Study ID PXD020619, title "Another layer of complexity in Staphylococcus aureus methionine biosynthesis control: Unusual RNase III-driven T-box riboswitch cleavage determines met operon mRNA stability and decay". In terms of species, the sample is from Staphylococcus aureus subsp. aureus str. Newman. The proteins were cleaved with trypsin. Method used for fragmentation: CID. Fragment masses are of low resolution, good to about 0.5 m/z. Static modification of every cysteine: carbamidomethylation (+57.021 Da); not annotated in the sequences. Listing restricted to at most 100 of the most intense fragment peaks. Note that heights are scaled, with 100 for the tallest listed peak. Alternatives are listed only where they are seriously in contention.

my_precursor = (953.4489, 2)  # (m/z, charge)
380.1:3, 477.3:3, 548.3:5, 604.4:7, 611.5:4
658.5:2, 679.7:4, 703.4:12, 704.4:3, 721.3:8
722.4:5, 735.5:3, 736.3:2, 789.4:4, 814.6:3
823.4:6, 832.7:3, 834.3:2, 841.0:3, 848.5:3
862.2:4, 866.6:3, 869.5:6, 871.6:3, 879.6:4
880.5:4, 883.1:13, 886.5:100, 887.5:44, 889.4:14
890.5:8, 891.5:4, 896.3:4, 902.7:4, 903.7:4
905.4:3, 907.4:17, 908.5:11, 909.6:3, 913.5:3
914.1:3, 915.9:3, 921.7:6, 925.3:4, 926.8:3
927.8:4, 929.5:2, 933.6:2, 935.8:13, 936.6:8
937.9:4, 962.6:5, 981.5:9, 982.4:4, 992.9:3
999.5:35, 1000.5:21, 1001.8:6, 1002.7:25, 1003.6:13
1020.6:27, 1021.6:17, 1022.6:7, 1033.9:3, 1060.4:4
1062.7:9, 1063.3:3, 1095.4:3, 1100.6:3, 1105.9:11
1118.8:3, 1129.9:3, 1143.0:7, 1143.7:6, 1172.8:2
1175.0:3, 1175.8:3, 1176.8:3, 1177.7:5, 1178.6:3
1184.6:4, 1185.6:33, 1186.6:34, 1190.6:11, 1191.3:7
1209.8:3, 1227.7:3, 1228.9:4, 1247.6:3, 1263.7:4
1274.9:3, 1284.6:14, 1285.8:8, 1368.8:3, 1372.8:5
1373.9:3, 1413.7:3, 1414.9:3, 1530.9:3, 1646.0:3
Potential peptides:
#1 TYDLEVWLPSYNDYK 0.50
#2 TYDIEVWLPSYNDYK 0.50
I/L variants: identical fragment masses.
Peak assignments (best match):
* 380.1 = b3
* 604.4 = b5-H2O
* 703.4 = b6-H2O
* 704.4 = b6-H2O iso1
* 721.3 = b6
* 722.4 = b6 iso1
* 789.4 = y6
* 869.5 = y7-NH3
* 886.5 = y7
* 887.5 = y7 iso1
* 889.4 = b7-H2O
* 890.5 = b7-H2O iso1
* 907.4 = b7
* 908.5 = b7 iso1
* 981.5 = y8-H2O
* 982.4 = y8-H2O iso1
* 999.5 = y8
* 1000.5 = y8 iso1
* 1002.7 = b8-H2O
* 1003.6 = b8-H2O iso1
* 1020.6 = b8
* 1021.6 = b8 iso1
* 1185.6 = y9
* 1186.6 = b10-H2O
* 1284.6 = y10
* 1285.8 = y10 iso1
* 1413.7 = y11
* 1414.9 = y11 iso1